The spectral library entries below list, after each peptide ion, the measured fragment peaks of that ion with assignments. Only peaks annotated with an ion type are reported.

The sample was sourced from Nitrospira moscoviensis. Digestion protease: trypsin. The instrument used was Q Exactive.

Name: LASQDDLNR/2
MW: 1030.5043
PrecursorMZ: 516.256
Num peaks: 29
84.045 6 imm(Q-NH3)
86.096 100 imm(L/I)
87.055 1 imm(N)
101.071 8 imm(Q)
112.086 3 imm(R-NH3)
131.080 2 internal AS-CO
157.132 34 a2
158.092 3 y1-NH3
159.076 6 internal AS
175.118 19 y1
185.127 20 b2
198.086 2 internal SQ-H2O
216.097 9 internal SQ
244.091 2 internal QD
254.147 1 b3-H2O
269.125 2 internal ASQ-H2O
272.132 3 y2-NH3
272.158 2 b3
287.134 1 internal ASQ
289.159 5 y2
371.674 3 y6-H2O 2+
402.243 13 y3
415.685 2 y7-NH3 2+
446.149 1 internal SQDD
632.296 18 y5
743.327 5 y6-NH3
760.355 5 y6
847.383 21 y7
918.419 9 y8
Conf.: 99%

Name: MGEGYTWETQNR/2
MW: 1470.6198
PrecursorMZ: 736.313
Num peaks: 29
102.055 19 imm(E)
104.053 52 imm(M)
112.087 7 imm(R-NH3)
136.075 72 imm(Y)
157.108 5 y1-H2O
158.092 10 y1-NH3
159.091 7 imm(W)
161.074 13 a2
175.118 61 y1
189.068 49 b2
244.091 38 internal GEG
272.134 8 y2-NH3
289.161 14 y2
304.128 9 internal GYT-H2O
318.111 14 b3
322.136 11 internal GYT
375.130 10 b4
400.189 6 y3-NH3
417.171 8 internal TWE
417.219 12 y3
501.239 9 y4-NH3
518.266 71 y4
629.296 7 y5-H2O
630.276 9 y5-NH3
647.307 56 y5
833.386 72 y6
934.433 100 y7
1097.488 11 y8
1154.520 31 y9
Conf.: 99%

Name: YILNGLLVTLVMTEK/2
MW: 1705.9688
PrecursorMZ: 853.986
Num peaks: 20
129.101 5 y1-H2O
130.086 4 y1-NH3
136.075 62 imm(Y)
147.111 5 y1
249.159 100 a2
277.153 46 b2
285.154 23 internal LNG
296.193 6 internal LVT-H2O
314.205 10 internal LVT
377.203 16 y3
390.239 7 b3
508.244 21 y4
544.278 9 b5-NH3
607.302 10 y5
720.392 11 y6
821.441 26 y7
920.506 19 y8
1033.590 18 y9
1203.702 10 y11
1431.820 7 b13
Conf.: 99%

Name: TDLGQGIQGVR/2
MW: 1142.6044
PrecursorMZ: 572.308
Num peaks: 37
84.045 6 imm(Q-NH3)
86.097 100 imm(L/I)
101.071 14 imm(Q)
112.087 2 imm(R-NH3)
129.102 17 internal GV-CO
143.118 4 internal LG-CO
157.097 2 internal GV
158.091 6 y1-NH3
171.112 6 internal LG
175.118 31 y1
186.087 8 internal GQ
189.086 17 a2
199.070 2 b2-H2O
201.122 10 internal DL-CO
217.081 51 b2
229.118 3 internal DL
243.107 2 internal GQG
257.161 2 y2-NH3
274.184 2 y2
299.170 8 internal LGQ
312.153 3 b3-H2O
314.180 2 y3-NH3
330.164 4 b3
331.206 17 y3
356.191 4 internal LGQG
369.173 2 b4-H2O
387.188 3 b4
442.239 4 y4-NH3
459.265 18 y4
554.258 2 b6-H2O
612.339 2 y6-NH3
629.370 48 y6
740.399 5 y7-NH3
757.427 17 y7
797.426 10 y8-NH3
814.447 57 y8
927.530 12 y9
Conf.: 99%